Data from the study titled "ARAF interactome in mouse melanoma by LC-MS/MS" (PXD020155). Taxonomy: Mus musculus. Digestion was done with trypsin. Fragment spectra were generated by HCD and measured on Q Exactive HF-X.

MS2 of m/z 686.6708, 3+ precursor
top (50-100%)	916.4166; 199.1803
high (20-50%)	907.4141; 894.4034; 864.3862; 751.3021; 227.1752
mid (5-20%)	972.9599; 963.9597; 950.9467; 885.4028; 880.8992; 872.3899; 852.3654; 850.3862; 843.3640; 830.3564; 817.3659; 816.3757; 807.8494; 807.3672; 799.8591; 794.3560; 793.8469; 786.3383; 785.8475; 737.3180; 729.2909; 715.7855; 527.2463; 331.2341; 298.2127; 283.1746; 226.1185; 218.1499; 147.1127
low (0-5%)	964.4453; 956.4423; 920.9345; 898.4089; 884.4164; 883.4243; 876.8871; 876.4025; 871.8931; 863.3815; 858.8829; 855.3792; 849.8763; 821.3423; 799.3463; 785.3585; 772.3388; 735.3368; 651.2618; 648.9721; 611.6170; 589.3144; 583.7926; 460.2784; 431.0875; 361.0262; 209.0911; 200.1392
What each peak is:
147.1127 y1
218.1499 y2
331.2341 y3
460.2784 y4
589.3144 y5
816.3757 y14^2
880.8992 y15^2
916.4166 y16^2
972.9599 y17^2
648.9721 y17^3
227.1752 b2
298.2127 b3
200.1392 y2-H2O
807.3672 y14-H2O^2
871.8931 y15-H2O^2
872.3899 y15-NH3^2
907.4141 y16-H2O^2
963.9597 y17-H2O^2
964.4453 y17-NH3^2
199.1803 a2
Plausible peptides:
1) LIAEGTVTLQEFEEEIAK + a calcium ion in place of two protons (+37.947 Da) (site open) - strong
From protein: 2-oxoglutarate dehydrogenase-like, mitochondrial (Ogdhl, E9Q7L0) | Taxon: Mus musculus